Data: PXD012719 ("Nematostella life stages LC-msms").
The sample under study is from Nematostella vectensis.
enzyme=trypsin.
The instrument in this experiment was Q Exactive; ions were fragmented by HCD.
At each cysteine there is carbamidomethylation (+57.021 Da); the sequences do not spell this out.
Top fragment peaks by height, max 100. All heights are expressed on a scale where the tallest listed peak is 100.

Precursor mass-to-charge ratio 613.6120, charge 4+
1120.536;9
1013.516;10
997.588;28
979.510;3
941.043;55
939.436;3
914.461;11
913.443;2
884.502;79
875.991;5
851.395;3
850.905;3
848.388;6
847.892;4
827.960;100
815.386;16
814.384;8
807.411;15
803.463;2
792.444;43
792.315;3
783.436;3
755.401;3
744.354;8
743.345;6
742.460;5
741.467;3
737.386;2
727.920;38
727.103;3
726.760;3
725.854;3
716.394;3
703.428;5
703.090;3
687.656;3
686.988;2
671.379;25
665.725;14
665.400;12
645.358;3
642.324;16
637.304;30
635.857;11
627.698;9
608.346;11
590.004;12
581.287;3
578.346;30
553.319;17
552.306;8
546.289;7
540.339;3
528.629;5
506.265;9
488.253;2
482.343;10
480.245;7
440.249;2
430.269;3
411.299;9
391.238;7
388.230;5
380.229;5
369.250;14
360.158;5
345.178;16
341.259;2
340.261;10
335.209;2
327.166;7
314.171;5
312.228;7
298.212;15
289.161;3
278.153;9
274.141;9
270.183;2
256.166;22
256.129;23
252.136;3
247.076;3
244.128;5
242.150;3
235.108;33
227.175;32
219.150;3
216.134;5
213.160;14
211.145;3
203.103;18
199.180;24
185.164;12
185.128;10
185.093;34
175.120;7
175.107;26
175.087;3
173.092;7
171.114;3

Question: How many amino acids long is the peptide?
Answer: The peptide is 23 residues long.

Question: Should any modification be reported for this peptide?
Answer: No modification to report.

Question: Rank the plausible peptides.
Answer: TTAAILLLAELADRPVHIAHVAR (confidence 99%)

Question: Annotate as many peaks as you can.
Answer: 171.11 (int VA); 173.09 (int TA); 175.11 (a2); 175.12 (y1); 185.09 (b2-H2O); 185.13 (int AI); 199.18 (int IL-CO); 203.10 (b2); 227.18 (int IL); 244.13 (int TAA); 256.13 (b3-H2O); 256.17 (int AAI); 274.14 (b3); 298.21 (int AIL); 314.17 (int LAE); 327.17 (b4-H2O); 340.26 (int ILL); 345.18 (b4); 369.25 (int AAIL); 411.30 (int AILL); 440.25 (b5-H2O); 528.63 (y14(3+)); 552.31 (y15(3+)); 553.32 (y5); 578.35 (y10(2+)); 590.00 (y16(3+)); 627.70 (y17(3+)); 635.86 (y11(2+)); 665.40 (y18(3+)); 671.38 (y12(2+)); 703.09 (y19(3+)); 703.43 (y19(3+) isotope); 726.76 (y20(3+)); 727.92 (y13(2+)); 783.44 (y14-H2O(2+)); 792.44 (y14(2+)); 803.46 (y7); 827.96 (y15(2+)); 875.99 (y16-NH3(2+)); 884.50 (y16(2+)); 941.04 (y17(2+)); 997.59 (b10)

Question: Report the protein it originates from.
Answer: Multifunctional protein CAD (NEMVEDRAFT_v1g189113, A7SF31), residues 1604 to 1626; it is shared, with other genes numbering 1.

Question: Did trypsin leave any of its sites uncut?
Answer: It has none.